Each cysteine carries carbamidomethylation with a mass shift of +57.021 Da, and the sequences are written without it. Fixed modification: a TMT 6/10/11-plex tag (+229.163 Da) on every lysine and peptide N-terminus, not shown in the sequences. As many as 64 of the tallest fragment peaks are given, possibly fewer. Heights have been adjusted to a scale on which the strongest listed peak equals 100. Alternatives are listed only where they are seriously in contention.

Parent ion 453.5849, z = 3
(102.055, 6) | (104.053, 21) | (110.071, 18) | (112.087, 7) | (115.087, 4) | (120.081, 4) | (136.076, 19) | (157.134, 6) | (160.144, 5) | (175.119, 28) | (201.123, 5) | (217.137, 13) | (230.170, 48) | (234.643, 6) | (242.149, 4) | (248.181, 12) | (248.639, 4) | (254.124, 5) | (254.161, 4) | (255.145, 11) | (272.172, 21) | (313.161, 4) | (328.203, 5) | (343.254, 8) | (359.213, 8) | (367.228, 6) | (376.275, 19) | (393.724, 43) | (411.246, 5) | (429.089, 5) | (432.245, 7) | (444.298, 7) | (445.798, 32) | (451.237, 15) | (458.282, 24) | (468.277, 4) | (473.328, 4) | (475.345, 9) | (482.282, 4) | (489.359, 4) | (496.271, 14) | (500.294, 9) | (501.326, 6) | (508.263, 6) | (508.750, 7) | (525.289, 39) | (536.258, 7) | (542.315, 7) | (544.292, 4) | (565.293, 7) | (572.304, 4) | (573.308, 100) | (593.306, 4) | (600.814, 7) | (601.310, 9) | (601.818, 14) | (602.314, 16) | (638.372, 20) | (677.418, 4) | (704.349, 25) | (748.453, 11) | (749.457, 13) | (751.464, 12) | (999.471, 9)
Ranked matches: {"LDDMINRPR": "99%"}
Mods: only the fixed ones
Chemical formula: C54[13C]4H100N17[15N]O17S
Calculated monoisotopic mass: 1357.7339 Da
Precursor error: -0.8 ppm
Cleavages seen: 7 of 8
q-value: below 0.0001
Source protein: ubiquitinyl hydrolase 1 (Usp9x, A0A0G2K2C7)
Location: 75-83
Species: Rattus norvegicus
Precursor neutral mass: 1357.733 Da
Order not shown by the fragments: N6-R7
Fragment ions: {"104.053": "immonium M", "112.087": "immonium R-NH3", "175.119": "y1", "230.170": "tag ion", "254.161": "y2-H2O", "255.145": "y2-NH3", "272.172": "y2", "328.203": "y5²⁺", "343.254": "b1", "393.724": "y6²⁺", "411.246": "y3-NH3", "451.237": "y7²⁺", "458.282": "b2", "508.750": "y8²⁺", "525.289": "y4-NH3", "542.315": "y4", "544.292": "b7²⁺", "573.308": "b3", "638.372": "y5-NH3", "704.349": "b4", "999.471": "y8-NH3"}

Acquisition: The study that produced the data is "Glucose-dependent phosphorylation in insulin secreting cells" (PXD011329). The sample analysed here came from Rattus norvegicus. Sample conditions: strain: INS-1E; material: cell lysate; medium: Krebs-Ringer bicarbonate HEPES buffer; multiplexed conditions: high glucose 16.7 mM and low glucose 2.5 mM at 5, 30 and 60 min. The sample was digested using trypsin. Spectra were acquired on LTQ Orbitrap Elite.